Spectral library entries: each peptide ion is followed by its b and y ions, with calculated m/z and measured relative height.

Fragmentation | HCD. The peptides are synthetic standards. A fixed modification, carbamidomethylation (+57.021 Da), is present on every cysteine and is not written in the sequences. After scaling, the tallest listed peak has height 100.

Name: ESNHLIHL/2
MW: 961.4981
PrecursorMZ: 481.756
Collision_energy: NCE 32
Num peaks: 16
132.102 20 y1
217.082 22 b2
269.161 100 y2
316.698 18 y5^2+
373.719 19 y6^2+
382.245 22 y3
416.209 30 b7^2+
417.235 8 y7^2+
468.184 35 b4
495.329 20 y4
581.268 75 b5
632.388 16 y5
694.352 57 b6
746.431 14 y6
831.411 11 b7
833.463 3 y7

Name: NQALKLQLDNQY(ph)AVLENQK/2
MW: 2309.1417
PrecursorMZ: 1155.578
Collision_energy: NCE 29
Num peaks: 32
243.109 65 b2
275.171 9 y2
314.146 100 b3
389.214 72 y3
427.230 59 b4
518.257 62 y4
555.325 10 b5
631.341 93 y5
668.409 68 b6
730.409 37 y6
755.359 18 b12^2+
790.877 23 b13^2+
796.468 54 b7
801.446 30 y7
896.953 8 b15^2+
909.552 34 b8
942.467 41 y15^2+
999.009 46 y16^2+
1024.579 60 b9
1034.527 64 y17^2+
1044.476 21 y8
1082.525 13 b18^2+
1286.578 54 y10
1401.605 48 y11
1509.710 9 b12
1514.689 48 y12
1580.747 10 b13
1679.815 38 b14
1755.831 48 y14
1792.899 36 b15
1883.926 12 y15
1921.942 8 b16

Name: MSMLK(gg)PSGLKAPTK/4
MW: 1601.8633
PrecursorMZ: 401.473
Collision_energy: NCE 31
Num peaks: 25
147.113 20 y1
173.110 2 y3^2+
208.629 1 y4^2+
219.080 38 b2
248.160 8 y2
272.676 3 y5^2+
300.183 6 y9^3+
329.218 1 y6^2+
345.213 31 y3
350.120 17 b3
357.729 5 y7^2+
380.896 1 y10^3+
416.250 24 y4
418.591 7 y11^3+
449.771 100 y9^2+
462.271 5 y12^3+
463.204 6 b4
491.282 2 y13^3+
544.345 14 y5
570.840 26 y10^2+
627.382 9 y11^2+
657.429 4 y6
714.451 16 y7
801.483 24 y8
898.536 49 y9